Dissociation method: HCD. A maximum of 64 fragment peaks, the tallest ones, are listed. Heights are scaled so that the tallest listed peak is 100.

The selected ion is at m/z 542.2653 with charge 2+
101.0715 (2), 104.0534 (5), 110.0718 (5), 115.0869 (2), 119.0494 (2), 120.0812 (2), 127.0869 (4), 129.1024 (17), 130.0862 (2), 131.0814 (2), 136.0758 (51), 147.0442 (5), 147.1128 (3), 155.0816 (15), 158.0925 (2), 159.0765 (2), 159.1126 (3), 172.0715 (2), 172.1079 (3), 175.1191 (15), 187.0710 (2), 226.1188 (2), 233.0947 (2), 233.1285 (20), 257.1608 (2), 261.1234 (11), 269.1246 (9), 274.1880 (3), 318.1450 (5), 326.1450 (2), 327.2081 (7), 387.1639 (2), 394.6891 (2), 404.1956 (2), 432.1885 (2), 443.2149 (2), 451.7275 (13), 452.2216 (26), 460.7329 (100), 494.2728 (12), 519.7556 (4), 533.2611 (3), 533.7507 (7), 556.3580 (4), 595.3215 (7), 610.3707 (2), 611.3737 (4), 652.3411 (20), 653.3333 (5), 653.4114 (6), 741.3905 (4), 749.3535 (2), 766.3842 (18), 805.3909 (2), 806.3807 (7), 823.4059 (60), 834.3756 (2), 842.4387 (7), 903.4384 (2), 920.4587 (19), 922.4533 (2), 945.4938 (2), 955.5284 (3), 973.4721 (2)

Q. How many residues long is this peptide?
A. 10 residues.

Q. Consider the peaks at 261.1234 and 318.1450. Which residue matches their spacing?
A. The separation is 57.0216, consistent with glycine (G) at residue mass 57.0215.

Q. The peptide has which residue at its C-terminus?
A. Arginine, written R.

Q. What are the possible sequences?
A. YPGNGTGYVR (confidence 99%)

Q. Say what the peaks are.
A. 127.0869 = internal PG-CO | 131.0814 = internal GT-CO | 136.0758 = imm(Y) | 155.0816 = internal PG | 158.0925 = y1-NH3 | 159.0765 = internal GT | 172.0715 = internal GN | 175.1191 = y1 | 233.1285 = a2 | 257.1608 = y2-NH3 | 261.1234 = b2 | 269.1246 = internal PGN | 274.1880 = y2 | 318.1450 = b3 | 326.1450 = internal PGNG | 404.1956 = a4 | 432.1885 = b4 | 451.7275 = y9-H2O 2+ | 452.2216 = y9-NH3 2+ | 460.7329 = y9 2+ | 494.2728 = y4 | 533.2611 = parent-H2O 2+ | 533.7507 = parent-NH3 2+ | 595.3215 = y5 | 652.3411 = y6 | 749.3535 = y7-NH3 | 766.3842 = y7 | 805.3909 = y8-H2O | 806.3807 = y8-NH3 | 823.4059 = y8 | 903.4384 = y9-NH3 | 920.4587 = y9